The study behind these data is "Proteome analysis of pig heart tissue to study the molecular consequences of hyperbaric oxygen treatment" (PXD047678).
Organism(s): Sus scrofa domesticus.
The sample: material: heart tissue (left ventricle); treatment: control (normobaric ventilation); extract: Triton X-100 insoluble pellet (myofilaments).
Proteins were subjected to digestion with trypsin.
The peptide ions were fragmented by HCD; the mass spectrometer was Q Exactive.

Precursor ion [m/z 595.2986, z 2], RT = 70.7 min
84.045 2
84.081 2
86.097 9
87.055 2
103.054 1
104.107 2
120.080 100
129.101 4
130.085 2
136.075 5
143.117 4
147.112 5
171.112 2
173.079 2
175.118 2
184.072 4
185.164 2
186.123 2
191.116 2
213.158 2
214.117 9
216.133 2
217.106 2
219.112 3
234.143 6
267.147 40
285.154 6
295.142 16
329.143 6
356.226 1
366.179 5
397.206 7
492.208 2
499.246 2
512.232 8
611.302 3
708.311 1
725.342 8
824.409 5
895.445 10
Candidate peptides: {"FFAVNVDYSK": "99%"}
Formula: C57H80N12O16
Error: +0.9 ppm
Intensity explained: 89%
Backbone bonds with an ion: 8 of 9
Observed mass: 1188.583 Da
Order not fixed by the main ion series: none
Ion assignments:
84.045 2 n/a
84.081 2 imm K-NH3
86.097 9 n/a
87.055 2 imm N
103.054 1 n/a
104.107 2 n/a
120.080 100 imm F
129.101 4 y1-H2O
130.085 2 y1-NH3
136.075 5 imm Y
143.117 4 internal AV-CO
147.112 5 y1
171.112 2 internal AV
173.079 2 n/a
175.118 2 n/a
184.072 4 n/a
185.164 2 n/a
186.123 2 internal VN-CO
191.116 2 internal FA-CO
213.158 2 n/a
214.117 9 internal VN
216.133 2 y2-H2O
217.106 2 n/a
219.112 3 internal FA
234.143 6 y2
267.147 40 a2
285.154 6 internal AVN
295.142 16 b2
329.143 6 internal NVD
356.226 1 n/a
366.179 5 b3
397.206 7 y3
492.208 2 internal NVDY
499.246 2 n/a
512.232 8 y4
611.302 3 y5
708.311 1 y6-NH3
725.342 8 y6
824.409 5 y7
895.445 10 y8